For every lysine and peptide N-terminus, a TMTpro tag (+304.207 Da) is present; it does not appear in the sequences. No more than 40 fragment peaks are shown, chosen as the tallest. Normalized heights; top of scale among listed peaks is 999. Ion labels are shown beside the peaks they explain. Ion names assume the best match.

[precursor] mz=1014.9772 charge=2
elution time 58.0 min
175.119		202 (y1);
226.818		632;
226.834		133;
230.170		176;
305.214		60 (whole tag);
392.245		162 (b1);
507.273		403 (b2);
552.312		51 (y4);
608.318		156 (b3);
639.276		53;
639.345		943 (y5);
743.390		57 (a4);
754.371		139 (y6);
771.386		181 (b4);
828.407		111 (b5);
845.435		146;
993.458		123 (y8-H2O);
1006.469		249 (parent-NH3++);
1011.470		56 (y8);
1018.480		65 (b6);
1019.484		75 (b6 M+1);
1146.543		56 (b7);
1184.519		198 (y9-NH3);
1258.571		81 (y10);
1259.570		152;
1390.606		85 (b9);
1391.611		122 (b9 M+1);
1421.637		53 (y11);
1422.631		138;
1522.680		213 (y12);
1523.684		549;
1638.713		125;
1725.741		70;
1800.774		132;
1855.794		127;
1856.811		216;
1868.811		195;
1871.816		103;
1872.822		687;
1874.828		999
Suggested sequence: SDTYGW[Trp->Kynurenin]QEDSTYIR
Confidence: strong
Mods: oxidation to kynurenine on W6; Calculated monoisotopic mass: 2027.9397 Da; Precursor mass error: +0.1 ppm; Backbone bonds with an ion: 11 of 13; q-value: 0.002; Neutral mass: 2027.940 Da

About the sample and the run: Peptides were produced with trypsin as the protease. The experiment used Orbitrap Fusion Lumos as its mass spectrometer.